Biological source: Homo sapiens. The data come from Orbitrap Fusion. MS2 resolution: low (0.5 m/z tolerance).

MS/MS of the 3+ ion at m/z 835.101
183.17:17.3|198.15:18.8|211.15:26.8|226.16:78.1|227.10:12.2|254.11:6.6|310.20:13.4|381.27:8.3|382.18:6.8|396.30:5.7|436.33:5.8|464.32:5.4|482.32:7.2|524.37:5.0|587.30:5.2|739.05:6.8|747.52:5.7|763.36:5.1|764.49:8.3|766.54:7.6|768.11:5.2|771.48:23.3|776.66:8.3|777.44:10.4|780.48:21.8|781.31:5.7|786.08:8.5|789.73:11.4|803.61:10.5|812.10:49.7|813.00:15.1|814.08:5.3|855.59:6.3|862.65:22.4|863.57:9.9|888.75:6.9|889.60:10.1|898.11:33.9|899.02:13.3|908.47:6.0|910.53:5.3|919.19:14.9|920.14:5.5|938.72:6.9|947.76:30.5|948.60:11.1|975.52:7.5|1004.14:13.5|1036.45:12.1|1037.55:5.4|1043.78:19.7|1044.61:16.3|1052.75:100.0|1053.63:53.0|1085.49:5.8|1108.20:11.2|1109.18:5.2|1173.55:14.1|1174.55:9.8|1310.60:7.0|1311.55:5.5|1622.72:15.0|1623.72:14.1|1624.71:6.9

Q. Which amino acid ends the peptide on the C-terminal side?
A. Lysine [K].

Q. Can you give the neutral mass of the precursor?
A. 2502.281 Da. Working: subtract the proton mass 1.00728 from the m/z, then multiply by 3.

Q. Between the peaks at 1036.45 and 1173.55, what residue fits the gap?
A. Delta = 137.10; match: histidine (H) (residue mass 137.06).

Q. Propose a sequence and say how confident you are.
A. SSPQPLVATPSQHHQQQQQQIK(+8.01) [99%]

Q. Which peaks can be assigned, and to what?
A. 254.11 [b3-H2O], 396.30 [y3], 587.30 [y9 2+], 780.48 [y6], 781.31 [y6 iso1], 812.10 [y13 2+], 862.65 [y14 2+ or b16 2+], 898.11 [y15 2+], 908.47 [y7], 947.76 [y16 2+], 1004.14 [y17 2+], 1036.45 [y8], 1037.55 [y8 iso1], 1052.75 [y18 2+], 1173.55 [y9], 1174.55 [y9 iso1], 1310.60 [y10], 1311.55 [y10 iso1], 1622.72 [y13], 1623.72 [y13 iso1]

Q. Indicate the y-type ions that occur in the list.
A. y3, y6, y7, y8, y9, y10, y13, y15, y16, y17 and y18.

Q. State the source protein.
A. CXXC-type zinc finger protein 1 (CXXC1, Q9P0U4), residues 142 to 163.